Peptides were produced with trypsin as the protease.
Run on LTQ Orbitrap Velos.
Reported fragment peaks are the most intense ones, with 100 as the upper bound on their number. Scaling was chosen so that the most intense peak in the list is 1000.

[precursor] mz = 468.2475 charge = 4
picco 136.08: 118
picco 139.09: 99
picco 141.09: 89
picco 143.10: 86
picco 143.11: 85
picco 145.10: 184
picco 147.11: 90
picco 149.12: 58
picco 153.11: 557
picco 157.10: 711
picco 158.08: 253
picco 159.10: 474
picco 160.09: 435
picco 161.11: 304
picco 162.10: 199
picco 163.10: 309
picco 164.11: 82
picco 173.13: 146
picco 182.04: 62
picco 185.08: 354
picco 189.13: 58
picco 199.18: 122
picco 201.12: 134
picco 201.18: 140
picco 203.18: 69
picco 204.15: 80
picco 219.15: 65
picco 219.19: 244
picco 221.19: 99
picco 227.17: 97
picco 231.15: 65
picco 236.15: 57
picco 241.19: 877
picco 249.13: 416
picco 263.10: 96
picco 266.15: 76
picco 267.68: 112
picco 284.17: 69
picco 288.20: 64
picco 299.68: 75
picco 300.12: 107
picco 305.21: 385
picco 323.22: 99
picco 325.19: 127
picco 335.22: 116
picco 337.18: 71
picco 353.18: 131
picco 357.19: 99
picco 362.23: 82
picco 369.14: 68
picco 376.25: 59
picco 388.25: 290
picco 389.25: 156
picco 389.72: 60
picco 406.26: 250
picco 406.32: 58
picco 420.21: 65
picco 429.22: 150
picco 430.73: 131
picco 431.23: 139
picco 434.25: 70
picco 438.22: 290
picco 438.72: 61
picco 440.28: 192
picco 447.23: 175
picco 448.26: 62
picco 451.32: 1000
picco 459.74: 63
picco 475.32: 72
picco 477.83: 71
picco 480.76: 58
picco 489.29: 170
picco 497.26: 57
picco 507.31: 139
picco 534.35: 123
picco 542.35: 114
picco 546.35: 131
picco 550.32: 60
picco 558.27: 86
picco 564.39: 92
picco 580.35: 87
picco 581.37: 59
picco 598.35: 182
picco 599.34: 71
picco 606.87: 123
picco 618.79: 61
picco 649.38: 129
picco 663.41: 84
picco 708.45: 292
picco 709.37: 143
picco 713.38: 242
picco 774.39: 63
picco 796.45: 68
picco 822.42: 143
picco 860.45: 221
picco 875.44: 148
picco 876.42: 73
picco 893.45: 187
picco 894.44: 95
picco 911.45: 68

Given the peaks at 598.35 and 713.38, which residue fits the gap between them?
The step is 115.03; aspartate (D) has residue mass 115.03 and matches it.

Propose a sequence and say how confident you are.
[iTRAQ8plex]-TTSDTTVFDM[Oxidation]K[iTRAQ8plex] (99%)

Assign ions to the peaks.
267.68 [y2-CH4SO++]; 299.68 [y2++]; 305.21 [tag ion]; 325.19 [y3-CH4SO++]; 357.19 [y3++]; 406.26 [b1]; 430.73 [y4++]; 431.23 [y4++ iso1]; 451.32 [y1]; 489.29 [b2-H2O]; 507.31 [b2]; 534.35 [y2-CH4SO]; 598.35 [y2]; 649.38 [y3-CH4SO]; 709.37 [b4]; 713.38 [y3]; 796.45 [y4-CH4SO]; 860.45 [y4]; 893.45 [b6-H2O]; 911.45 [b6]

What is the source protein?
Uncharacterized protein (PHATRDRAFT_49053, B7G9C2), residues 174 to 184.

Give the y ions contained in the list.
y1, y2, y3 and y4.

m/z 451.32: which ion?
m/z 451.32, ion y1, the last residue (K), charge 1+.

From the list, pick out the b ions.
b1, b2, b4 and b6.